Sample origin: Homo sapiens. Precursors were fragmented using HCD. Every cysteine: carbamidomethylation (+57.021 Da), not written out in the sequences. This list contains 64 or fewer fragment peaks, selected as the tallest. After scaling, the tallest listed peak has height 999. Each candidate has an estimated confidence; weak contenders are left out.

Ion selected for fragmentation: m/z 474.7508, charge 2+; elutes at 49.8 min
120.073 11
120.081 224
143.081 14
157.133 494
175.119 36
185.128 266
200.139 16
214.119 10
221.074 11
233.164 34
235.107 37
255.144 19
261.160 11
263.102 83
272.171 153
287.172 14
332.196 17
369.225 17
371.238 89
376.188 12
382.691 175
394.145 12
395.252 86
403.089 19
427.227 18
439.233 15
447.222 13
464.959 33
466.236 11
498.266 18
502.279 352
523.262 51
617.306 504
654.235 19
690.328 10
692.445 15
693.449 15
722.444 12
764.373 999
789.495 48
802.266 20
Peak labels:
175.119 y1 +R
272.171 y2 +P
371.238 y3 +V
502.279 y4 +M
617.306 y5 +D
764.373 y6 +F
382.691 y6^2+
439.233 y7^2+ +L
185.128 b2 +AL
332.196 b3 +F
447.222 b4 +D
255.144 y2-17
157.133 a2
466.236 prec-17^2+
233.164 internal LF-28
235.107 internal FD-28
261.160 internal LF
263.102 internal FD
376.188 internal LFD
394.145 internal FDM
120.081 F immonium
ID: ALFDMVPR (near certain)
Calculated monoisotopic mass: 947.4899 Da
Precursor mass error: -3.0 ppm
Intensity explained: 89%
Bond coverage: 7 of 7
Precursor neutral mass: 947.487 Da